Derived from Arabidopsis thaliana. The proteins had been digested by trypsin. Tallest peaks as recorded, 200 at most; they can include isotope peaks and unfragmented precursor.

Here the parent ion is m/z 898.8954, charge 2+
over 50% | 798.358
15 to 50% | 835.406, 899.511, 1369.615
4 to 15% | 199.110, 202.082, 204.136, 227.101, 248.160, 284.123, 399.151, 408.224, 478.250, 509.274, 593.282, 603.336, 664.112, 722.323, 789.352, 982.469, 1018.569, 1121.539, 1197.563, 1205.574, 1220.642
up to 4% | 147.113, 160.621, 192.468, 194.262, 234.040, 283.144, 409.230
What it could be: {"SNPEGDSQFLEDETTK": "99%"}
Mods: none | Formula: C74H113N19O33 | Precursor mass error: +0.8 ppm | Intensity explained: 67% | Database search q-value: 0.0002
Ion assignments:
- 147.113: y1
- 202.082: b2
- 227.101: int. PE
- 248.160: y2
- 284.123: int. PEG
- 399.151: int. PEGD
- 478.250: y4
- 593.282: y5
- 722.323: y6
- 789.352: y14-H2O++
- 798.358: y14++
- 835.406: y7
- 982.469: y8
- 1197.563: y10
- 1369.615: y12